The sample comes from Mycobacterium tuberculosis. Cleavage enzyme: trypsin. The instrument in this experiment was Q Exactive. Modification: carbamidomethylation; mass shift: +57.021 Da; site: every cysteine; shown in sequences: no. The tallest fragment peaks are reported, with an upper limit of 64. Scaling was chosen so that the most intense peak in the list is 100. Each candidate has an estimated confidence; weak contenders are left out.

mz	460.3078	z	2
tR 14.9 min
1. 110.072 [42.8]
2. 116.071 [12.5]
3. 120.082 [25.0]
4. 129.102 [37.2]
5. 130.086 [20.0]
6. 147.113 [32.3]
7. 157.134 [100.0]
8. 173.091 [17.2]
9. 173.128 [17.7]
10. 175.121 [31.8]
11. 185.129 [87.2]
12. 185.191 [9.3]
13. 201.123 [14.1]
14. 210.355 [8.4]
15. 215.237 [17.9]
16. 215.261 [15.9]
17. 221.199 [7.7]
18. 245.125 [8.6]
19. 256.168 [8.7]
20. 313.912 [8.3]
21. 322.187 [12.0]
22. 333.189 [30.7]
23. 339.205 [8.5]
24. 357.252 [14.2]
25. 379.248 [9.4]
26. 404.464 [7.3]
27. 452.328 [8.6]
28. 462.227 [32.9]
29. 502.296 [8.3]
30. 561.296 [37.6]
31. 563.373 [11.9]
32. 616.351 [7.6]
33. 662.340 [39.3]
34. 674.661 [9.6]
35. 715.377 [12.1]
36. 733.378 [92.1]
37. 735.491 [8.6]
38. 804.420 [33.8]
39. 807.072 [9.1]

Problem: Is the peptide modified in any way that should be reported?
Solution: Modifications to report: none.

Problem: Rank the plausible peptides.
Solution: AIHKLPIK
Conf.: good

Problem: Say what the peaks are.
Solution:
147.113: y1
357.252: y3
735.491: y6
185.129: b2
322.187: b3
563.373: b5
129.102: y1-H2O
130.086: y1-NH3
452.328: y4-H2O
157.134: a2
379.248: int IHK
110.072: H immonium

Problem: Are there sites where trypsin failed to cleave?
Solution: 1 left uncut: after K4.